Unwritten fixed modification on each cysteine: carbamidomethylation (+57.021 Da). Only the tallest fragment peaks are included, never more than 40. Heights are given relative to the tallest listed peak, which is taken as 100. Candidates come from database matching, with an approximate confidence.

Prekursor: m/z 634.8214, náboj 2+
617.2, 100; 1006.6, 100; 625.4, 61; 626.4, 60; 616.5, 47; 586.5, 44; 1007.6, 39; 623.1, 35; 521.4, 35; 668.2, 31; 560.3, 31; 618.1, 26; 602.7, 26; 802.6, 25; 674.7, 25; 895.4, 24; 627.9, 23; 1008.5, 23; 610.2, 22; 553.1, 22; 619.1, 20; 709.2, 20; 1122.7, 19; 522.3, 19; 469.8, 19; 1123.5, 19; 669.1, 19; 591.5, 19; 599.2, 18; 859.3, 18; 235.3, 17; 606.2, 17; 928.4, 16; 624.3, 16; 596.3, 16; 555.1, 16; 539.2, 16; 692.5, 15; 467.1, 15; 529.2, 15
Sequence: YVGM[+15.9949]ELWQVK (prob. 0.99)
Formula: C59H89N13O16S
Explained intensity: 32%
Bonds covered: 6 of 9
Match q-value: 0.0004
Taxon: Ceratopteris richardii
Observed mass: 1267.628 Da
Labelled peaks: [(560.3, "y4"), (802.6, "y6"), (1006.6, "y8"), (467.1, "b4"), (596.3, "b5"), (709.2, "b6"), (895.4, "b7"), (1122.7, "b9"), (235.3, "a2"), (625.4, "parent-H2O(2+)"), (1007.6, "y8 13C")]

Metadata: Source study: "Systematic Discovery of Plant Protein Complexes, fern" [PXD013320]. The sample derives from Ceratopteris richardii. The sample was digested using trypsin. Spectra were acquired on Orbitrap Fusion. MS2 resolution: low (0.5 m/z tolerance).